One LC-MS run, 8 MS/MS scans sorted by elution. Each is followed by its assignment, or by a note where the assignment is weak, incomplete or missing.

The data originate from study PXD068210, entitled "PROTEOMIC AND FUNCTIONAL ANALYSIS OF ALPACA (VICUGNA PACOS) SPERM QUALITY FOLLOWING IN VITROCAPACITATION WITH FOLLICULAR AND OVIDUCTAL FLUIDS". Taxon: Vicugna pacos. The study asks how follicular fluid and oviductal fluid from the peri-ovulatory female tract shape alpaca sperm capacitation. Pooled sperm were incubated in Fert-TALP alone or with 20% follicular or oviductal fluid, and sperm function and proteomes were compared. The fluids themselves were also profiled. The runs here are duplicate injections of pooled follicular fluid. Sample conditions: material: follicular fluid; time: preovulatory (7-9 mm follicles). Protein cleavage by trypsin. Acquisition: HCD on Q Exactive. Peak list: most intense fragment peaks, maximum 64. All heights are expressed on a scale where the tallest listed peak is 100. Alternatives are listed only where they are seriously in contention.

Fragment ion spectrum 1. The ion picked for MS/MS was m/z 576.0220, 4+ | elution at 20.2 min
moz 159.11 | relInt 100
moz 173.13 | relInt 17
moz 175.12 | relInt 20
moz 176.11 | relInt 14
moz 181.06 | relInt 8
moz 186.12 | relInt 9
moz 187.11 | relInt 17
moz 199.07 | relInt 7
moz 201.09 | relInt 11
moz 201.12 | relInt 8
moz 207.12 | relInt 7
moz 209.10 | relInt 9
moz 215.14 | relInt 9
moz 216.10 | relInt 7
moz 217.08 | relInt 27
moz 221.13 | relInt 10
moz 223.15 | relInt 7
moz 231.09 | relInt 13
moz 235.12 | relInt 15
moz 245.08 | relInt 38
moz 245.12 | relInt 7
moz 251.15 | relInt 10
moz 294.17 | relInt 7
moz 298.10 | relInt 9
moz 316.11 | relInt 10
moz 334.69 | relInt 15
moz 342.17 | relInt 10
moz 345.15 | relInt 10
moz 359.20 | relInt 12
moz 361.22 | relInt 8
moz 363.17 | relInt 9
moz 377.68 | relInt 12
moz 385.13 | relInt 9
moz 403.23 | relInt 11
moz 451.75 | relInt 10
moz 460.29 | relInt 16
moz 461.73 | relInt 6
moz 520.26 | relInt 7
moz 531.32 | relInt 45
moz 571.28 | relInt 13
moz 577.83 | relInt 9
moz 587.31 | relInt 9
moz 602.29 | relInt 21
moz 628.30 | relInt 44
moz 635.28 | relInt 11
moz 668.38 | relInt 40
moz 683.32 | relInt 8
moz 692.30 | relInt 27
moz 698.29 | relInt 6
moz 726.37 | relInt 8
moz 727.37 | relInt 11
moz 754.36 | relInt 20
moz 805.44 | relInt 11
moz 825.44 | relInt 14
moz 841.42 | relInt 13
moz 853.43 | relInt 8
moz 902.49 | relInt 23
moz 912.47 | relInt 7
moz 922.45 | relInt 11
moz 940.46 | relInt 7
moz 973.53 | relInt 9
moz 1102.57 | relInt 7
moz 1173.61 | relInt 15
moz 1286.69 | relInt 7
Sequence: SVDEAESC[+57.0215]HLAQ[+0.9840]APHHAVVSR
Match confidence: almost certain
Close rivals: none
Identified fragments: 175.12 = y1 | 361.22 = y3 | 460.29 = y4 | 531.32 = y5 | 668.38 = y6 | 334.69 = y6++ | 805.44 = y7 | 403.23 = y7++ | 902.49 = y8 | 451.75 = y8++ | 973.53 = y9 | 1102.57 = y10 | 1173.61 = y11 | 587.31 = y11++ | 1286.69 = y12 | 187.11 = b2 | 245.12 = y2-NH3 | 159.11 = a2 | 316.11 = internal DEA | 385.13 = internal SC[+57.0215]H

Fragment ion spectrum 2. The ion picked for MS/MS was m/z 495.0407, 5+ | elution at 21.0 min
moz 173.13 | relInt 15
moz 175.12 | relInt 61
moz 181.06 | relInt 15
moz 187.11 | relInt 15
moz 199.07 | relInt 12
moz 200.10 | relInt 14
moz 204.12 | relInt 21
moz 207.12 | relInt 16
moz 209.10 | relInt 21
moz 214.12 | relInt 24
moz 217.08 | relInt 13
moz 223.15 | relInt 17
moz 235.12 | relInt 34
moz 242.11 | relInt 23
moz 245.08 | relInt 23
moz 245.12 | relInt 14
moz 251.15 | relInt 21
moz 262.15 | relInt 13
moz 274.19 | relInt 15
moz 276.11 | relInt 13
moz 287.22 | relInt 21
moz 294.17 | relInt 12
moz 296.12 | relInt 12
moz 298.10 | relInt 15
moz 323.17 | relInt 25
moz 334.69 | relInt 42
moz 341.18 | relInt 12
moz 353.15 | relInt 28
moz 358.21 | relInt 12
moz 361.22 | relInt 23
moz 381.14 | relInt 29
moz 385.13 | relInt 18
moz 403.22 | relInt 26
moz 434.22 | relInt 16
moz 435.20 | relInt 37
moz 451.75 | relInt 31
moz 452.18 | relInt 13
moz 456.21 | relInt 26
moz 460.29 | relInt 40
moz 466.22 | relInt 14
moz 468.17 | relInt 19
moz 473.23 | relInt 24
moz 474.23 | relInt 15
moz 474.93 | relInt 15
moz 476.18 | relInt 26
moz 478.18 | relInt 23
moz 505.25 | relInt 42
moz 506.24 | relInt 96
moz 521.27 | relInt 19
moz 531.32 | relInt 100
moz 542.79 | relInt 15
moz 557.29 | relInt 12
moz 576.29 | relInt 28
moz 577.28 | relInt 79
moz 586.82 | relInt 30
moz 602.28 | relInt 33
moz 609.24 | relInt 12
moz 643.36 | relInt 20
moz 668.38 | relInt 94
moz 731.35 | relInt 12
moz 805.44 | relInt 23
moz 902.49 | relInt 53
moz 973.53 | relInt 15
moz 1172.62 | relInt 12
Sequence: [+43.0058]-KSVDEAESC[+57.0215]HLAQAPHHAVVSR
Match confidence: more likely than not
Close rivals: K[+43.0058]SVDEAESC[+57.0215]HLAQAPHHAVVSR (less likely)
These differ only in where the modification sits.
Identified fragments under the best match: 175.12 = y1 | 262.15 = y2 | 361.22 = y3 | 460.29 = y4 | 531.32 = y5 | 668.38 = y6 | 334.69 = y6++ | 805.44 = y7 | 403.22 = y7++ | 902.49 = y8 | 451.75 = y8++ | 973.53 = y9 | 1172.62 = y11 | 586.82 = y11++ | 643.36 = y12++ | 474.93 = y13+++ | 557.29 = y15+++ | 358.21 = b3 | 473.23 = b4 | 245.12 = y2-NH3 | 542.79 = y10-NH3++ | 242.11 = b2-NH3 | 341.18 = b3-NH3 | 456.21 = b4-NH3 | 187.11 = internal SV | 199.07 = internal ES-H2O | 200.10 = internal AQ | 207.12 = internal PH-CO | 209.10 = internal HA | 217.08 = internal ES | 223.15 = internal HL-CO | 235.12 = internal PH | 245.08 = internal DE | 251.15 = internal HL | 298.10 = internal C[+57.0215]H | 385.13 = internal SC[+57.0215]H

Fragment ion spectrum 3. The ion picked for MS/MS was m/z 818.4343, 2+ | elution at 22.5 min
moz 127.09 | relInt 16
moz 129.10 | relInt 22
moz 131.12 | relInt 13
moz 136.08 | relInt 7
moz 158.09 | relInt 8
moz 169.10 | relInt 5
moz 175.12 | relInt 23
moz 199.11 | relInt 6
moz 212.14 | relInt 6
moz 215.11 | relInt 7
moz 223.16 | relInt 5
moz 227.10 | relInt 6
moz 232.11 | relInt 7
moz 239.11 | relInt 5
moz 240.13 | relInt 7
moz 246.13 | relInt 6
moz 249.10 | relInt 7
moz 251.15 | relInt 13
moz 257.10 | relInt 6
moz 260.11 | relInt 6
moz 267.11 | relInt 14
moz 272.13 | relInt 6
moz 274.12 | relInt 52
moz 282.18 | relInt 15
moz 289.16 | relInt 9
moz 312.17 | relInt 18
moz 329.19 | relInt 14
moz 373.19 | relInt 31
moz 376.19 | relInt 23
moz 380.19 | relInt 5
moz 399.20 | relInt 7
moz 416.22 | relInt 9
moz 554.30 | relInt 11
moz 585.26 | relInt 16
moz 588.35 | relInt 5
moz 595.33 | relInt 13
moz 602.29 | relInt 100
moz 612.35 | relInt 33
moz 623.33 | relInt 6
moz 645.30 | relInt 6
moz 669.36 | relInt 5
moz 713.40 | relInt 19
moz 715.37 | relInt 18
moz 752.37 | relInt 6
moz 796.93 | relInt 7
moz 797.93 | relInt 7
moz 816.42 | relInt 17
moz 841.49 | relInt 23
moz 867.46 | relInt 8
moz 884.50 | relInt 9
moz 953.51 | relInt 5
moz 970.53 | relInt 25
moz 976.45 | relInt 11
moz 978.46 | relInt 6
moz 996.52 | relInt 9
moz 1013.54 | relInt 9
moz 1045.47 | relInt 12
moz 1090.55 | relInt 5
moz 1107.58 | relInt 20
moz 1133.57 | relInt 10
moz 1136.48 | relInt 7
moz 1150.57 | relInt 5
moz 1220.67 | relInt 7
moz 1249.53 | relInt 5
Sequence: LC[+57.0215]VLHEK[+100.0160]TPVSPR
Match confidence: highly likely
Close rivals: none
Identified fragments: 175.12 = y1 | 1150.57 = y9 | 274.12 = b2 | 373.19 = b3 | 623.33 = b5 | 752.37 = b6 | 158.09 = y1-NH3 | 867.46 = y7-NH3 | 1133.57 = y9-NH3 | 246.13 = a2 | 380.19 = internal LHE

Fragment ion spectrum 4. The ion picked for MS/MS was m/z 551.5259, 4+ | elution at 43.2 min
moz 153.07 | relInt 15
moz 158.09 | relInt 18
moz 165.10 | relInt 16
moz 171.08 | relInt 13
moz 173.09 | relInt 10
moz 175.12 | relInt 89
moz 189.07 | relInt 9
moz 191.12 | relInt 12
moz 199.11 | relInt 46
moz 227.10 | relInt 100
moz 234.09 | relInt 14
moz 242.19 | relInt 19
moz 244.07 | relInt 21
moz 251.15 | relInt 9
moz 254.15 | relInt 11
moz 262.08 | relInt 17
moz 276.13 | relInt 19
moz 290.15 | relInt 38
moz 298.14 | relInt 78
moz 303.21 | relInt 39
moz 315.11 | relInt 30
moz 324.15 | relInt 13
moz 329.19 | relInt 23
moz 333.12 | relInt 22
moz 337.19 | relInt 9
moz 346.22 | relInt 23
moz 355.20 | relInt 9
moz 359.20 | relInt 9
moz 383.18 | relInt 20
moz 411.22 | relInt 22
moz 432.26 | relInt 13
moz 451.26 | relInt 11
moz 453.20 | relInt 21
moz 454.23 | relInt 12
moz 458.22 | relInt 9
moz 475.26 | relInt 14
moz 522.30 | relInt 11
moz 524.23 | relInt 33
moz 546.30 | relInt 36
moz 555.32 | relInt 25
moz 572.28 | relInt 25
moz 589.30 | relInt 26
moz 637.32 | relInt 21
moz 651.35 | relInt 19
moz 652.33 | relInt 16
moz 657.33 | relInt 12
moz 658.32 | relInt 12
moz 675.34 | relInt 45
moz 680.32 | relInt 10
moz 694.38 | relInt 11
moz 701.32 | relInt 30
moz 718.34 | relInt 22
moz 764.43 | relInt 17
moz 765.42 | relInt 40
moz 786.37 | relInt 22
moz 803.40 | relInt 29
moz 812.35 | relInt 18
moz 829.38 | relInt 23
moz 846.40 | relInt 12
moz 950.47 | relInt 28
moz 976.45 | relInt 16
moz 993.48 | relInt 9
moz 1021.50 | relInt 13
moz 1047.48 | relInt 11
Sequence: LKPEPEALC[+57.0215]TAFQENEK[+43.0058]R
Match confidence: more likely than not
Close rivals: none
Identified fragments: 175.12 = y1 | 346.22 = y2 | 475.26 = y3 | 589.30 = y4 | 718.34 = y5 | 846.40 = y6 | 993.48 = y7 | 242.19 = b2 | 694.38 = b6 | 765.42 = b7 | 158.09 = y1-NH3 | 329.19 = y2-NH3 | 165.10 = y2-NH3++ | 572.28 = y4-NH3 | 701.32 = y5-NH3 | 829.38 = y6-NH3 | 976.45 = y7-NH3 | 1047.48 = y8-NH3 | 451.26 = b4-NH3 | 1021.50 = b9-NH3 | 298.14 = internal PEA | 315.11 = internal C[+57.0215]TA-H2O | 324.15 = internal PEP | 333.12 = internal C[+57.0215]TA | 337.19 = internal KPE-H2O | 355.20 = internal KPE | 411.22 = internal PEAL | 453.20 = internal PEPE | 524.23 = internal PEPEA | 637.32 = internal PEPEAL

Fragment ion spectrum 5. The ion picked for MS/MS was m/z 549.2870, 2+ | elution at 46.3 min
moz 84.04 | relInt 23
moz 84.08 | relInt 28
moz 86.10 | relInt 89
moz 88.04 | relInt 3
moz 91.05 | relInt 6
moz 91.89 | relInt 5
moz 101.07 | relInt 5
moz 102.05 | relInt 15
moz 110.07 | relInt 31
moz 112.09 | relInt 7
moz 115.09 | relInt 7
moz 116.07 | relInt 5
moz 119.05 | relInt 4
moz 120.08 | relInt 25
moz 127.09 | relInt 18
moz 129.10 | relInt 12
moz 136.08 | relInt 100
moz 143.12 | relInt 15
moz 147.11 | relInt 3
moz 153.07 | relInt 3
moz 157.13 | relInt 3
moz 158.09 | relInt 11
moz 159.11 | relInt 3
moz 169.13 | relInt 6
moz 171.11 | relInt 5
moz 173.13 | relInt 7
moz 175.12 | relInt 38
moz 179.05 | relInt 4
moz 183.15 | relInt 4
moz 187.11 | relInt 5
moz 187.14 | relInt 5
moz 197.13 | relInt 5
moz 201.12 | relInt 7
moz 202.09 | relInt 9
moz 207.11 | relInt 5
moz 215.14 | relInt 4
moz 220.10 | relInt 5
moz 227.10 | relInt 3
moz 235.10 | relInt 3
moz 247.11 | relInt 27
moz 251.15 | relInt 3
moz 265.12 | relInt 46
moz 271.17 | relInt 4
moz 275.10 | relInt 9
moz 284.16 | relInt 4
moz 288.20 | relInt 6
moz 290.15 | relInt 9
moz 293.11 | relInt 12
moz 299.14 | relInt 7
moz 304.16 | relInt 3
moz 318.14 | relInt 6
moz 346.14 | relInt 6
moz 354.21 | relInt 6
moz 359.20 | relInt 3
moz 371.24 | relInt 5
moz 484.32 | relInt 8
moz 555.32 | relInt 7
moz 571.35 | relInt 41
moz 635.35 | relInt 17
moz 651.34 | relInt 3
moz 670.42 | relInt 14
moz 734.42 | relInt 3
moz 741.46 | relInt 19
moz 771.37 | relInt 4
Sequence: EYAVSLM[+15.9949]LR
Match confidence: almost certain
Close rivals: none
Identified fragments: 175.12 = y1 | 288.20 = y2 | 635.35 = y5 | 734.42 = y6 | 293.11 = b2 | 158.09 = y1-NH3 | 271.17 = y2-NH3 | 371.24 = y3-CH4SO | 484.32 = y4-CH4SO | 571.35 = y5-CH4SO | 670.42 = y6-CH4SO | 359.20 = y6-NH3++ | 741.46 = y7-CH4SO | 275.10 = b2-H2O | 346.14 = b3-H2O | 102.05 = a1 | 265.12 = a2 | 143.12 = internal AV-CO | 159.11 = internal VS-CO | 171.11 = internal AV | 173.13 = internal SL-CO | 187.11 = internal VS | 201.12 = internal SL | 207.11 = internal YA-CO | 235.10 = internal YA | 84.04 = E-H2O immonium | 86.10 = L/I immonium | 112.09 = R-NH3 immonium | 136.08 = Y immonium

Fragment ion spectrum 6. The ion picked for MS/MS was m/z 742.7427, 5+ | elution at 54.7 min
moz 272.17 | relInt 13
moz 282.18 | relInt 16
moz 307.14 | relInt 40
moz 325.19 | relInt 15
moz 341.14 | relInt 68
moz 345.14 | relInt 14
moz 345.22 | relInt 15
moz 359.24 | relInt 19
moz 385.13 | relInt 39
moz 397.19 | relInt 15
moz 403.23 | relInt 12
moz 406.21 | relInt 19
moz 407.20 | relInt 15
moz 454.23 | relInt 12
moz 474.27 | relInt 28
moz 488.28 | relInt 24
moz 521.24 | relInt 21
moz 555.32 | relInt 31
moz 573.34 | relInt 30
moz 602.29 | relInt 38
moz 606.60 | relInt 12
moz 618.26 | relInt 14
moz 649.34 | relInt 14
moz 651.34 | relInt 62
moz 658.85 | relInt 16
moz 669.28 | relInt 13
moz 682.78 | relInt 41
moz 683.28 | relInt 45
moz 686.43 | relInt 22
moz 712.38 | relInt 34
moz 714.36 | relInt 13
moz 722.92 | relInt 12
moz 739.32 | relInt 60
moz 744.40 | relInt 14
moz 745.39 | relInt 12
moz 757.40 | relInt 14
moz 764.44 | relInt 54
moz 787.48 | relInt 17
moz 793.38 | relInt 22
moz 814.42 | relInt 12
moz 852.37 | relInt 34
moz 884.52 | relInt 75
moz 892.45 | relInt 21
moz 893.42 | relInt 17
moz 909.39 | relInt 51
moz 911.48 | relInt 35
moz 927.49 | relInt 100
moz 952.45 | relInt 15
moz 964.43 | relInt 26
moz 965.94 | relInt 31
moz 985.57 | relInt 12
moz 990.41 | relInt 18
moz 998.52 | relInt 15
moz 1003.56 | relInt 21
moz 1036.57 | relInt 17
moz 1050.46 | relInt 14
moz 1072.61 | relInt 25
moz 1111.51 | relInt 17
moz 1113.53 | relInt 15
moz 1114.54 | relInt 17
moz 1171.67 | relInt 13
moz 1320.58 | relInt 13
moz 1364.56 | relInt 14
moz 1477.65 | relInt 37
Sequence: not identified

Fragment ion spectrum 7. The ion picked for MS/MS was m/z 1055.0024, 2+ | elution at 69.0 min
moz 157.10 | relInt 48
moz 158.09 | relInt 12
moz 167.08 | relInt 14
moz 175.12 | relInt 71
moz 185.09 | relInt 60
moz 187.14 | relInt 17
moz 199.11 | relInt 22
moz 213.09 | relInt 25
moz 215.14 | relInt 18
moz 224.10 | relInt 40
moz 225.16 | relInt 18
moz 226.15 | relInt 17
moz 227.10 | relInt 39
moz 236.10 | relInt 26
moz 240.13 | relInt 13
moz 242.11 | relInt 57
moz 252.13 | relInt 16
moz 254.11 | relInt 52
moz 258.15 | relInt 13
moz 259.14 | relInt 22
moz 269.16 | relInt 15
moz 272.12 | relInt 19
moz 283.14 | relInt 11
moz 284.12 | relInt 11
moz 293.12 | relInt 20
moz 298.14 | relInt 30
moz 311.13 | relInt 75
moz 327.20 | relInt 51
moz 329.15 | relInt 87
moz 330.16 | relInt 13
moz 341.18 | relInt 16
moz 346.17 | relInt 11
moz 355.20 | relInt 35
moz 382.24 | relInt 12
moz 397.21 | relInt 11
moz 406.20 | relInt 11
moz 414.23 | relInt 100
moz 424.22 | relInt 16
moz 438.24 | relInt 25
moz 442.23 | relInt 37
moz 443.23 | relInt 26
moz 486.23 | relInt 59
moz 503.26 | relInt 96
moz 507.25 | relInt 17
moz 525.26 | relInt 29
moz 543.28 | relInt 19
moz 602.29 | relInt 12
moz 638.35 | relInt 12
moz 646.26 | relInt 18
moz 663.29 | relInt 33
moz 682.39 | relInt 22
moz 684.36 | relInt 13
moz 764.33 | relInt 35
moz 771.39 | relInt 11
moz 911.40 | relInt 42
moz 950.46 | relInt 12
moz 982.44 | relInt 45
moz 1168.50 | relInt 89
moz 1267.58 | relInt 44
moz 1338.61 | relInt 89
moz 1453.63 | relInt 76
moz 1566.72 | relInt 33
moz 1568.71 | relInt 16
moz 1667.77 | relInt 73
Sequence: SPSGITLDAVDAAFTC[+57.0215]PGSSR
Match confidence: almost certain
Close rivals: none
Identified fragments: 175.12 = y1 | 406.20 = y4 | 503.26 = y5 | 663.29 = y6 | 764.33 = y7 | 911.40 = y8 | 982.44 = y9 | 1168.50 = y11 | 1267.58 = y12 | 1338.61 = y13 | 1453.63 = y14 | 1566.72 = y15 | 1667.77 = y16 | 185.09 = b2 | 272.12 = b3 | 329.15 = b4 | 442.23 = b5 | 543.28 = b6 | 771.39 = b8 | 158.09 = y1-NH3 | 486.23 = y5-NH3 | 646.26 = y6-NH3 | 167.08 = b2-H2O | 254.11 = b3-H2O | 311.13 = b4-H2O | 424.22 = b5-H2O | 525.26 = b6-H2O | 638.35 = b7-H2O | 157.10 = a2 | 414.23 = a5 | 187.14 = internal IT-CO | 215.14 = internal IT | 224.10 = internal PSG-H2O | 240.13 = internal SGI-H2O | 242.11 = internal PSG | 258.15 = internal SGI | 330.16 = internal TLD | 355.20 = internal PSGI

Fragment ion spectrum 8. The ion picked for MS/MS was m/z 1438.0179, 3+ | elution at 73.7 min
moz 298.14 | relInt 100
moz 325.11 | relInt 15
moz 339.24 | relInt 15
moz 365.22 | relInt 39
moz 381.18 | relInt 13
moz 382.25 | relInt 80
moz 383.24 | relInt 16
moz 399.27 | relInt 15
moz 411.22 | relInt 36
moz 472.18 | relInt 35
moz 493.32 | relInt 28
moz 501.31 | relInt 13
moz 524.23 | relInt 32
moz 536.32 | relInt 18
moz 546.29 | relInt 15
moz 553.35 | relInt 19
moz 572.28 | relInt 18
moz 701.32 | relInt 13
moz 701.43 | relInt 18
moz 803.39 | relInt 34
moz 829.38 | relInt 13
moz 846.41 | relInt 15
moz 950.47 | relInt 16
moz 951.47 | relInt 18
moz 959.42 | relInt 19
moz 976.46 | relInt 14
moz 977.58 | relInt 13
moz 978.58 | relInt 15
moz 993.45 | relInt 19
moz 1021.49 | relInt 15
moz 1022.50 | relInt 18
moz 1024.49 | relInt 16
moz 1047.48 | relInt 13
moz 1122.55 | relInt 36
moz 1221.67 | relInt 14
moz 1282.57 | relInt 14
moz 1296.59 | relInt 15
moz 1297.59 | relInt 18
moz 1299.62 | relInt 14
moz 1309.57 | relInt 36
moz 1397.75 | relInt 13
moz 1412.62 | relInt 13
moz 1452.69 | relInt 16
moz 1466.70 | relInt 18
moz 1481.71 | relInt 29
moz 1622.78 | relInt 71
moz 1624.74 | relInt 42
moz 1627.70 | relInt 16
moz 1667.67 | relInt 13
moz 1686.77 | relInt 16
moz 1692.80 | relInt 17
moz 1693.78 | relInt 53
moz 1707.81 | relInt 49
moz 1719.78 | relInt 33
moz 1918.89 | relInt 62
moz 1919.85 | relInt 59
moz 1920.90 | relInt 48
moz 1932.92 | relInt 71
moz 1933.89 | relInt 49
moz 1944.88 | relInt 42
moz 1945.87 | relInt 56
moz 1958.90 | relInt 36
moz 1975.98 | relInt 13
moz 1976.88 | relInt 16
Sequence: not identified